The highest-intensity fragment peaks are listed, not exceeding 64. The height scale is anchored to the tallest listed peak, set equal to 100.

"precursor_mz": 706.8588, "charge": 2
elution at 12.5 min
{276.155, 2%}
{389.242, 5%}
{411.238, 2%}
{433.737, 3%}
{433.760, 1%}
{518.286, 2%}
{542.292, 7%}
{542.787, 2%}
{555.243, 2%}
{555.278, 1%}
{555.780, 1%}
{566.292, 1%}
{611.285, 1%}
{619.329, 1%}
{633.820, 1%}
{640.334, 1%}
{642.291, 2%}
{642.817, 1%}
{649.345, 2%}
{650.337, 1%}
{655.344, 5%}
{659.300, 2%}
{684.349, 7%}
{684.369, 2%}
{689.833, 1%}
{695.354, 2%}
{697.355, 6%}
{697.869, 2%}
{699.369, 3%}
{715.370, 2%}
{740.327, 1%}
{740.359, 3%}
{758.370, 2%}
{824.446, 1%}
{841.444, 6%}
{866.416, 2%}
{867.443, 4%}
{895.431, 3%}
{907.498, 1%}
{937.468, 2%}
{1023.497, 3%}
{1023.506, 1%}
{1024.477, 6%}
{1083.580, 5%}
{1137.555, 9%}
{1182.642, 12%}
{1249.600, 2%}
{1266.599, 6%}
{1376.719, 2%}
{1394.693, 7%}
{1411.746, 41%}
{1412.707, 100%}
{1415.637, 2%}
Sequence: DDVGK[Carbamidomethyl]SVHELEK
Match probability: 75%
Other contenders: none of these (25%)
Neutral mass: 1411.703 Da
Peak labels:
276.155 → y2 +EK
389.242 → y3 +L
518.286 → y4 +E
655.344 → y5 +H
841.444 → y7 +SV
1083.580 → y9 +GK[Carbamidomethyl]
542.292 → y9^2
1182.642 → y10 +V
649.345 → y11^2 +D
659.300 → b6
758.370 → b7 +V
895.431 → b8 +H
1024.477 → b9 +E
1137.555 → b10 +L
1266.599 → b11 +E
640.334 → y11-18^2
555.243 → b5-17
740.359 → b7-18
1412.707 → p

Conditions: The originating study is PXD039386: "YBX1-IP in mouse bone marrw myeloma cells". The sample was sourced from Mus musculus. Sample conditions: material: bone marrow myeloma cells; treatment: immunoprecipitation with anti-YBX1 antibody; extract: YBX1 immunoprecipitate, in-gel trypsin digest. Digestion of the proteins employed trypsin. The spectra come from Q Exactive HF, and fragmentation was by CID.